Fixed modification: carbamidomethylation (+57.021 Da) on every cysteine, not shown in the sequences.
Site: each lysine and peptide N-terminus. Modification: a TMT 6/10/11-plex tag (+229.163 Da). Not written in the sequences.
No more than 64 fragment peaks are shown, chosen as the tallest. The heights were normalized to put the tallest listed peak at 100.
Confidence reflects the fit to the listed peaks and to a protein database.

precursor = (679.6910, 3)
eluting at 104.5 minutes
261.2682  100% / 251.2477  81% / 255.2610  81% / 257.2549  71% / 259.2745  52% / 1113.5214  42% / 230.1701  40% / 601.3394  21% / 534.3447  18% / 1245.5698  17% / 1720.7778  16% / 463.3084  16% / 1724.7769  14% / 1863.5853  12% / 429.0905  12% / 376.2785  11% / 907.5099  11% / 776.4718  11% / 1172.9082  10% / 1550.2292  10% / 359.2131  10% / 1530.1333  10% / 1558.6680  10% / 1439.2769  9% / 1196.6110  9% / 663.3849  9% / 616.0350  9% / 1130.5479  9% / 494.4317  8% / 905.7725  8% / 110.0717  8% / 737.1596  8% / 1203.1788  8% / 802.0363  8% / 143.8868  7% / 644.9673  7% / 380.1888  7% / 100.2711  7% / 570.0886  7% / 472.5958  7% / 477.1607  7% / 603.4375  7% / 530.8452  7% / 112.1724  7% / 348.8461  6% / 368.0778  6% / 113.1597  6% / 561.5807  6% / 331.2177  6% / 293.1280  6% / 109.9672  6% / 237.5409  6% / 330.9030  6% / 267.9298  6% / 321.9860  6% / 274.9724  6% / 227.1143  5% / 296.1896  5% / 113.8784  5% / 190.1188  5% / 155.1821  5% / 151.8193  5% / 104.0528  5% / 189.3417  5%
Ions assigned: 376.2785 y1 +K, 463.3084 y2 +S, 534.3447 y3 +A, 663.3849 y4 +E, 776.4718 y5 +L, 907.5099 y6 +M, 359.2131 b1 +E, 601.3394 b3 +LE, 1130.5479 b7, 1113.5214 b7-NH3, 331.2177 a1, 104.0528 immonium M, 230.1701 intact tag
Peptide matches:
1) ELEEREDMLEASK: 99%
Precursor error: +0.5 ppm
Matched intensity: 22%
Cleavages seen: 8 of 12
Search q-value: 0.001
Taxon: Mytilus galloprovincialis
Neutral mass: 2036.051 Da

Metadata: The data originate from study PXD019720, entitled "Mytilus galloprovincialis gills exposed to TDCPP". Sampled organism(s): Mytilus galloprovincialis. Conditions of this sample: run type: fraction series; material: gills; mixed conditions: control, solvent control (acetone) and TDCPP 10 µg/L at 7 and 28 days; extract: high pH reversed-phase peptide fraction; fraction: fraction 1. Digestion protease: trypsin. The spectra were recorded on LTQ Orbitrap Elite.